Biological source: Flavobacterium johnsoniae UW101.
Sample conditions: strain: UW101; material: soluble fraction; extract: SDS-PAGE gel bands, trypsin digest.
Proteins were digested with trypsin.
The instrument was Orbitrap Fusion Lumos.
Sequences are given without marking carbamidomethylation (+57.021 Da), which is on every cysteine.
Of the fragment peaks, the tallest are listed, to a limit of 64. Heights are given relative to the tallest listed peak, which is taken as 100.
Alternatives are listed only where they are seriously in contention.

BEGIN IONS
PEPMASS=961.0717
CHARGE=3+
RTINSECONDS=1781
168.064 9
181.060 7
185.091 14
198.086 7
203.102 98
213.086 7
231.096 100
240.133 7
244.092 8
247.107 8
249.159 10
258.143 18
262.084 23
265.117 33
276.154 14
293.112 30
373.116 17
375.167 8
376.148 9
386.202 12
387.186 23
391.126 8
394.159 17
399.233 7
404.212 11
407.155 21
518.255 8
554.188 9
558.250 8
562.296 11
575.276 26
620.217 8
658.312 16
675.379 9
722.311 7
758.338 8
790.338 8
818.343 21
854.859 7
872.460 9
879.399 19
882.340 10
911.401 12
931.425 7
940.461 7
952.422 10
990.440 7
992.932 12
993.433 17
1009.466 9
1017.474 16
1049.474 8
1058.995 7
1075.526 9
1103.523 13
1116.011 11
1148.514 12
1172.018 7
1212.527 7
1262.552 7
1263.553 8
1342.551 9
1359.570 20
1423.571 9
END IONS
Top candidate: TEYENM(ox)LYLERPGCNLCM(ox)GNQEK 0.99
Modifications: oxidation on M6 and oxidation on M18
Molecular formula: C118H185N33O43S4
Error: -8.8 ppm
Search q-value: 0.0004
Source protein: Aconitase (Fjoh_1951, A5FII7)
Location: 827-849
Species: Flavobacterium johnsoniae
Precursor neutral mass: 2880.193 Da
Order not shown by the fragments: T1-E2, E4-M6, P12-L16, E22-K23
Assignments:
203.102 a2+
213.086 b2-H2O+
231.096 b2+
244.092 internal EN
258.143 y2-H2O+
262.084 internal NM(ox)
265.117 internal EY-CO
276.154 y2+
293.112 internal EY
373.116 internal ENM(ox)-H2O
375.167 internal NM(ox)L
376.148 b3-H2O+
386.202 y3-H2O+
387.186 y3-NH3+
391.126 internal ENM(ox)
394.159 b3+
399.233 internal LER
404.212 y3+
407.155 internal YEN
518.255 y4+
554.188 internal YENM(ox)
558.250 y5-NH3+
562.296 internal YLER
575.276 y5+
620.217 b5-NH3+
658.312 y6-CH4SO+
722.311 y6+
758.338 y13-CH4SO++
790.338 y13++
818.343 y7-CH4SO+
854.859 y14++
879.399 y15-CH4SO++
882.340 y7+
911.401 y15++
931.425 y8-CH4SO+
992.932 y16++
993.433 y16++ isotope
1017.474 y17-CH4SO++
1049.474 y17++
1359.570 y12-CH4SO+
1423.571 y12+